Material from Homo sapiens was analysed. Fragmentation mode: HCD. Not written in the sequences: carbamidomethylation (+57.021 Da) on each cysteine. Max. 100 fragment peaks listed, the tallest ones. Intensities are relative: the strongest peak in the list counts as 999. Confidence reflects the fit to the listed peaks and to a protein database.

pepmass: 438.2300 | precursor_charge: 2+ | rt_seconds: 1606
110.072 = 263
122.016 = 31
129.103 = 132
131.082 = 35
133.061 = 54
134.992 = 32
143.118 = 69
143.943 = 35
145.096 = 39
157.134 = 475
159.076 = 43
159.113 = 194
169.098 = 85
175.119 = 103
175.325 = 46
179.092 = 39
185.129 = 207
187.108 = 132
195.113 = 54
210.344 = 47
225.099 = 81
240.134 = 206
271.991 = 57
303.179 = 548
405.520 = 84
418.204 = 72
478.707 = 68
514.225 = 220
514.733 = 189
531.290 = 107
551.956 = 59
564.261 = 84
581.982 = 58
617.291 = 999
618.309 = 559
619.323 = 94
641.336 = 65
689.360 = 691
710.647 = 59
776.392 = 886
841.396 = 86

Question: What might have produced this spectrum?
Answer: VSASIDQR [good]

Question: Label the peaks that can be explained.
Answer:
internal SA-CO	131.082
internal SA	159.076
a2+	159.113
b2-H2O+	169.098
y1+	175.119
b2+	187.108
b3-H2O+	240.134
y2+	303.179
y3+	418.204
y4+	531.290
y6+	689.360
y7+	776.392

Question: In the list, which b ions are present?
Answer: b2.

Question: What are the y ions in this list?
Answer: y1, y2, y3, y4, y6 and y7.